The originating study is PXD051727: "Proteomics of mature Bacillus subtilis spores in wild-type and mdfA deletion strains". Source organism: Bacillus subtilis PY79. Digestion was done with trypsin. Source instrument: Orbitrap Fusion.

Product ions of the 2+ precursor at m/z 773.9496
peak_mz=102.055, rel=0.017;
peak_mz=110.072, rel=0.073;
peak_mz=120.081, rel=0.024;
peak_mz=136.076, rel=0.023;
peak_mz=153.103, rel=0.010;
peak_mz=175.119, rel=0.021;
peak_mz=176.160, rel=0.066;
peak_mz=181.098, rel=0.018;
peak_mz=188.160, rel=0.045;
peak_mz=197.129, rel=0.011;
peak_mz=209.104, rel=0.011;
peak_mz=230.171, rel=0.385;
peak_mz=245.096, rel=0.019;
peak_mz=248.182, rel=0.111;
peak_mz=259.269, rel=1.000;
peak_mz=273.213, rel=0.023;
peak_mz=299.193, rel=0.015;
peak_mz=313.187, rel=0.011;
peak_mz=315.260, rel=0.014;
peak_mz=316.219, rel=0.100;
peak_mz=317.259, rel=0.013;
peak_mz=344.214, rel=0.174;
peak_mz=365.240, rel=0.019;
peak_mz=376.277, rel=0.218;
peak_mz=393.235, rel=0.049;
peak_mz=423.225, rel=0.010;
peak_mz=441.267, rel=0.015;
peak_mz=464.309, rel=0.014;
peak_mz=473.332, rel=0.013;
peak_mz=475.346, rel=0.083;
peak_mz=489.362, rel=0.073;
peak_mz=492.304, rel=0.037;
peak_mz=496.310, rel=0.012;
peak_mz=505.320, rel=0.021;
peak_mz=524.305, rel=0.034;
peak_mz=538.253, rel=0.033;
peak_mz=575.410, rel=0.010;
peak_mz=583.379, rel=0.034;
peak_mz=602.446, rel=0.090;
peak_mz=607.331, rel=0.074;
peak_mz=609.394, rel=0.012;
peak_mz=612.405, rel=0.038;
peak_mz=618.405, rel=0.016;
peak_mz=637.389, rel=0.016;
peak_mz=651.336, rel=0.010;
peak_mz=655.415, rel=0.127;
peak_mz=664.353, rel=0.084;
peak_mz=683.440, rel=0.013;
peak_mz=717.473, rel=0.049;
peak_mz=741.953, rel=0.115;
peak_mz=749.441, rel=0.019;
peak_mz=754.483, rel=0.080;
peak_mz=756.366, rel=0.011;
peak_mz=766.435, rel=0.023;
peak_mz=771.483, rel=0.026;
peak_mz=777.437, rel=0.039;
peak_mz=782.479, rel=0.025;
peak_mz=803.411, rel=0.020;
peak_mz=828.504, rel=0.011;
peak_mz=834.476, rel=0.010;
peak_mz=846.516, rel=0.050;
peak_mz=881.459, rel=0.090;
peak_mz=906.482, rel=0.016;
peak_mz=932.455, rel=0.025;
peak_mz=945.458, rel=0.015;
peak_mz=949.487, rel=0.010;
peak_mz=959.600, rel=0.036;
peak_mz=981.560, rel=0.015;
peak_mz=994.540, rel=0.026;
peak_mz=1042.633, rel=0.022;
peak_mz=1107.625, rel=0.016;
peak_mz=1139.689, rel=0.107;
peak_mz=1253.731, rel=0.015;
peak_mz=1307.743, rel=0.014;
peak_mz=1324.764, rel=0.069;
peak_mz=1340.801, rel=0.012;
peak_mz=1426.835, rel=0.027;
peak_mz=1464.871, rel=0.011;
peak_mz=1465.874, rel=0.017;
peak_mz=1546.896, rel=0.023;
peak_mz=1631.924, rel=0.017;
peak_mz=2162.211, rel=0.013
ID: (tmt)-NPM(ox)IEDILK(tmt) (prob. 99%)
Monoisotopic mass: 1545.8842 Da; Precursor mass error: +0.3 ppm; Bond coverage: 8 of 8
Fragment matches: immonium E = 102.055; whole tag = 230.171; a1 = 316.219; b1 = 344.214; y1 = 376.277; b2 = 441.267; y2 = 489.362; b3-CH4SO = 524.305; y3 = 602.446; b4-CH4SO = 637.389; y4 = 717.473; precursor-CH4SO²⁺ = 741.953; b5-CH4SO = 766.435; y5-H2O = 828.504; y5 = 846.516; b6-CH4SO = 881.459; b6 = 945.458; y6 = 959.600; b7-CH4SO = 994.540; y7-CH4SO = 1042.633; b8-CH4SO = 1107.625; y8-CH4SO = 1139.689; precursor = 1546.896